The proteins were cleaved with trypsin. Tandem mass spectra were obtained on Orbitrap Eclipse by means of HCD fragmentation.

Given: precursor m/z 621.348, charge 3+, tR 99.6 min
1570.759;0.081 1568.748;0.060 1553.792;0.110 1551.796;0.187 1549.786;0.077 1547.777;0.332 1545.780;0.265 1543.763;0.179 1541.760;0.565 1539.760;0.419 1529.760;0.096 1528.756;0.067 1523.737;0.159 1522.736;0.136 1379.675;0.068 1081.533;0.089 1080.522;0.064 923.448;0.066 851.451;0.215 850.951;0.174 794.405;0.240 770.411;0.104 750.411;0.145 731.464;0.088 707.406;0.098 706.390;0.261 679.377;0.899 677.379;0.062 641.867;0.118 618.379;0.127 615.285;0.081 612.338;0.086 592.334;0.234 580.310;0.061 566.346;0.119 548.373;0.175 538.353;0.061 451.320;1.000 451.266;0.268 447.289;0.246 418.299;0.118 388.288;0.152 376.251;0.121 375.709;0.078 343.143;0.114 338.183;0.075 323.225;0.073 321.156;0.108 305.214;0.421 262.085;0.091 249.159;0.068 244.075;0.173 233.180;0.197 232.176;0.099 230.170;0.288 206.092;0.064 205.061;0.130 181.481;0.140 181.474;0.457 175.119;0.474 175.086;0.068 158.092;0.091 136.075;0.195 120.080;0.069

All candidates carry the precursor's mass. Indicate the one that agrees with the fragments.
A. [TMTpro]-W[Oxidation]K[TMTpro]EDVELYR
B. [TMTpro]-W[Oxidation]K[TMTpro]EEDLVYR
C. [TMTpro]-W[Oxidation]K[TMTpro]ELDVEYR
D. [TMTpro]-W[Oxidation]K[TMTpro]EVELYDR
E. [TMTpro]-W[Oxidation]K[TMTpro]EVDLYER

Option A.

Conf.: strong
Matched peaks: 136.075 Imm-Y, 158.092 y1-17, 175.119 y1, 305.214 tag ion, 321.156 y2-17, 338.183 y2, 451.266 y3, 580.310 y4, 592.334 b4^2+, 641.867 b5^2+, 677.379 K[TMTpro]ED internal, 679.377 y5, 706.390 b6^2+, 794.405 y6, 923.448 y7